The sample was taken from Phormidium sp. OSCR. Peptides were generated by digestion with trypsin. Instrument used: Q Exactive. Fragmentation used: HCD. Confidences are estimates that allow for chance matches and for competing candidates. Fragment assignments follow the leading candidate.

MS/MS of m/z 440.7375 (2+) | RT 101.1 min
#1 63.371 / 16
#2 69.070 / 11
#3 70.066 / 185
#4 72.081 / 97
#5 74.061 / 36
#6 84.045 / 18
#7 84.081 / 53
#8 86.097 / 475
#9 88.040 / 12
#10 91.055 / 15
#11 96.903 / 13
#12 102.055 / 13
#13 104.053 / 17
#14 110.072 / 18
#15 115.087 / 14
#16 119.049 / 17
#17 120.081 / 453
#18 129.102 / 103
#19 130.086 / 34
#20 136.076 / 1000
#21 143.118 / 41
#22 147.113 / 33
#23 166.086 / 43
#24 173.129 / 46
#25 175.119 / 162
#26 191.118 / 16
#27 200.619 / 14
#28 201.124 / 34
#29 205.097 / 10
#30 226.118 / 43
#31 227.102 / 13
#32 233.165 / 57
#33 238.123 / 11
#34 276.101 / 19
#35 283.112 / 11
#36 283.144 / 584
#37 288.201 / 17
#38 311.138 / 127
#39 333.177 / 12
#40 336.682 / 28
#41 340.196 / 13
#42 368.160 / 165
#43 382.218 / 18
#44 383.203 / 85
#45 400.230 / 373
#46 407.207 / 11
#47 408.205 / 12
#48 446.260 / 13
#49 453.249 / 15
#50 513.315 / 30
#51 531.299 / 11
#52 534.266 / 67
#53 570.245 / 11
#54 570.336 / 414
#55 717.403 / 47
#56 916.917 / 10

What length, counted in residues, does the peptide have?
The peptide is 7 residues long.

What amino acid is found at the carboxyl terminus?
That is arginine (R).

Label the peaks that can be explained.
y1+ +R at 175.119 | y3+ +PQ at 400.230 | y4+ +I at 513.315 | y5+ +G at 570.336 | y6+ +F at 717.403 | b2+ +YF at 311.138 | b3+ +G at 368.160 | y3-H2O+ at 382.218 | y3-NH3+ at 383.203 | a2+ at 283.144 | internal-FG at 205.097 | internal-PQ at 226.118 | immonium P at 70.066 | immonium Q-NH3 at 84.045 | immonium L/I at 86.097 | immonium F at 120.081 | immonium Y at 136.076

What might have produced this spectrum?
1. YFGIPQR	near certain